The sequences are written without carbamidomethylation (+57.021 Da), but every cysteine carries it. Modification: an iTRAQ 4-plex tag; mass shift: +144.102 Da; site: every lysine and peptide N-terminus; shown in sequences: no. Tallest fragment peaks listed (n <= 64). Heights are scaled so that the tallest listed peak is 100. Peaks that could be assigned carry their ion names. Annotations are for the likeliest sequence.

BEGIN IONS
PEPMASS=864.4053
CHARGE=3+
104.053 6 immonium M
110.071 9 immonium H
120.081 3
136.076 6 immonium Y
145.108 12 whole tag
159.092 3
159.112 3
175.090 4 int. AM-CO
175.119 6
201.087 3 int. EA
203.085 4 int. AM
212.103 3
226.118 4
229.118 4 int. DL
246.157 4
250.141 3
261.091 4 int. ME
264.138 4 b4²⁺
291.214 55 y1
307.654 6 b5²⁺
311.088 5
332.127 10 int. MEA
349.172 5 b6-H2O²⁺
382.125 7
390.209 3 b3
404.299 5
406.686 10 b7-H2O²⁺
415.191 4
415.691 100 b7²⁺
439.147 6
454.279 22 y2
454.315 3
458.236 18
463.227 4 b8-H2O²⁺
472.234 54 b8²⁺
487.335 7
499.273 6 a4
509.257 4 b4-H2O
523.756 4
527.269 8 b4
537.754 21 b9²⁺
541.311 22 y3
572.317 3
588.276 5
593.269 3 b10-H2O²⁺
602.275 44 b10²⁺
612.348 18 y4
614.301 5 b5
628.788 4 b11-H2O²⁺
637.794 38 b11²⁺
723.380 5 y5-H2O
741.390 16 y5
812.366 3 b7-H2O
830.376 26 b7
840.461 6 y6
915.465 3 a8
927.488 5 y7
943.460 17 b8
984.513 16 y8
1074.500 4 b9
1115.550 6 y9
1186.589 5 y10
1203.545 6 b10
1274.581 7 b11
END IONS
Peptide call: ASSHSTDLMEAMAMGSVEASYK
Probability: 0.99
Elemental formula: C102[13C]6H175N27[15N]2O38S3; Calculated mass: 2590.1957 Da; Error: -0.6 ppm; Matched intensity: 87%; Species: Mus musculus; Measured neutral mass: 2590.194 Da; Stretches of unproven order: A1-S3, T6-D7

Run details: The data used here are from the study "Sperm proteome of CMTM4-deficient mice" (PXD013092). The sample material stems from Mus musculus. Experimental condition: material: sperm; itraq mix: Cmtm4 knockout and wild type. Digested with trypsin. Spectra were acquired on Q Exactive.